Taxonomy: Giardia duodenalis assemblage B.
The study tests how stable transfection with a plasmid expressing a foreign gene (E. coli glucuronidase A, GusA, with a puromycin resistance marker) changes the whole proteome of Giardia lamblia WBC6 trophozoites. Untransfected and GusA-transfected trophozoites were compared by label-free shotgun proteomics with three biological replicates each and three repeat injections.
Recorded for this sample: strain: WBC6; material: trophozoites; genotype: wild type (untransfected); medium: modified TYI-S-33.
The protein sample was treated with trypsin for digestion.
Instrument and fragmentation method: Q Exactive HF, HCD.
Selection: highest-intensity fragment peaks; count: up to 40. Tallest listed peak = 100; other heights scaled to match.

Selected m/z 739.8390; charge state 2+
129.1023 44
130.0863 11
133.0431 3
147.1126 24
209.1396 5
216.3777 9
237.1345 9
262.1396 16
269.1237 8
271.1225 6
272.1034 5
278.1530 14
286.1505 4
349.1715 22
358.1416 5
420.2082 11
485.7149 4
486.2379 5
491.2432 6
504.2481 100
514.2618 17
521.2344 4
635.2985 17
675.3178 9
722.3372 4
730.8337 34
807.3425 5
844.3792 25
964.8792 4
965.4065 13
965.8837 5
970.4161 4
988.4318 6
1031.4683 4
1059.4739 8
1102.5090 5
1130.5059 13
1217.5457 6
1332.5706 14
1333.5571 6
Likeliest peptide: ERLDSAGDGSAASDK
Assignment confidence: secure, 99%
Modified residues: none; Elemental formula: C57H95N19O27; Calculated mass: 1477.6645 Da; Precursor error: -0.7 ppm; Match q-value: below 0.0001; Observed mass: 1477.663 Da; Residues whose order the peaks leave open: L3-D4, S5-A6, G7-D8, G9-S10
Peak assignments:
- y1, 147.1126
- y2, 262.1396
- y3, 349.1715
- y4, 420.2082
- y5, 491.2432
- y7, 635.2985
- y9, 807.3425
- y14^2, 675.3178
- b2, 286.1505
- b4, 514.2618
- b8, 844.3792
- b10, 988.4318
- b11, 1059.4739
- b12, 1130.5059
- b13, 1217.5457
- b14, 1332.5706
- y1-18, 129.1023
- y1-17, 130.0863
- b2-17, 269.1237
- b10-18, 970.4161
- b10-18^2, 485.7149
- b11-18^2, 521.2344
- a11, 1031.4683
- a12, 1102.5090
- prec-18^2, 730.8337